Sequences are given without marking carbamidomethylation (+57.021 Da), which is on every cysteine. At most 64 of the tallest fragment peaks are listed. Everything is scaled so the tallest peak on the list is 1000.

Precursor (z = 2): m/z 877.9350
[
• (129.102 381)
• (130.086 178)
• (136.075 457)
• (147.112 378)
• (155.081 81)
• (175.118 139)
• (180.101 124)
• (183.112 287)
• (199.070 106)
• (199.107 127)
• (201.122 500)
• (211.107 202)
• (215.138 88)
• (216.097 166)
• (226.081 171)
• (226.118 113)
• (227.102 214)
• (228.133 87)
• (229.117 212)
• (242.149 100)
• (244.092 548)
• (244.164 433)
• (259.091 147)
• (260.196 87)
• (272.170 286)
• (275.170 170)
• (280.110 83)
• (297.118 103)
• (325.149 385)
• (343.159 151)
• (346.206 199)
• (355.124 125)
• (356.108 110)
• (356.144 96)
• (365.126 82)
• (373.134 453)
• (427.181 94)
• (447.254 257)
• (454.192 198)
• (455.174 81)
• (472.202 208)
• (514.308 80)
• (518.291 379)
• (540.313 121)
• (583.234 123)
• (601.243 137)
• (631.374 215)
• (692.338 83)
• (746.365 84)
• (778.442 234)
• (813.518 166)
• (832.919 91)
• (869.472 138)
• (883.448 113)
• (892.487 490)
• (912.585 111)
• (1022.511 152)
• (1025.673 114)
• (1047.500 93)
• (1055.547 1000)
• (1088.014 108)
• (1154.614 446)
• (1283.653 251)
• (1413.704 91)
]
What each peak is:
147.112 y1 +K
275.170 y3 +GA
346.206 y4 +A
447.254 y5 +T
518.291 y6 +A
631.374 y7 +L
778.442 y8 +F
892.487 y9 +N
1055.547 y10 +Y
1154.614 y11 +V
1283.653 y12 +E
229.117 b2 +EV
343.159 b3 +N
472.202 b4 +E
601.243 b5 +E
129.102 y1-H2O
130.086 y1-NH3
211.107 b2-H2O
325.149 b3-H2O
454.192 b4-H2O
455.174 b4-NH3
583.234 b5-H2O
201.122 a2
216.097 internal NE-CO
226.081 internal NE-H2O
244.092 internal NE
259.091 internal EE
355.124 internal NEE-H2O
373.134 internal NEE
136.075 immonium Y
Best hit: EVNEEVYNFLATAGAK, probability 99%
Molecular formula: C78H119N19O27 | Explained intensity: 67% | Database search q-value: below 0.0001 | Protein's organism: Sparus aurata | Observed mass: 1753.855 Da

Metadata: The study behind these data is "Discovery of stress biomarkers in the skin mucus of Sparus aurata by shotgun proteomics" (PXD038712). The sample was sourced from Sparus aurata. Skin mucus diluted, solubilised with DTT/EDTA buffer, cleaned up with a 2D clean-up kit, SP3 preparation, trypsin/LysC digestion; nanoLC C18 (50 cm) on Q Exactive, positive DDA top-10 HCD. Recorded for this sample: material: skin mucus; treatment: hypoxia. Digested with trypsin. The instrument was Q Exactive.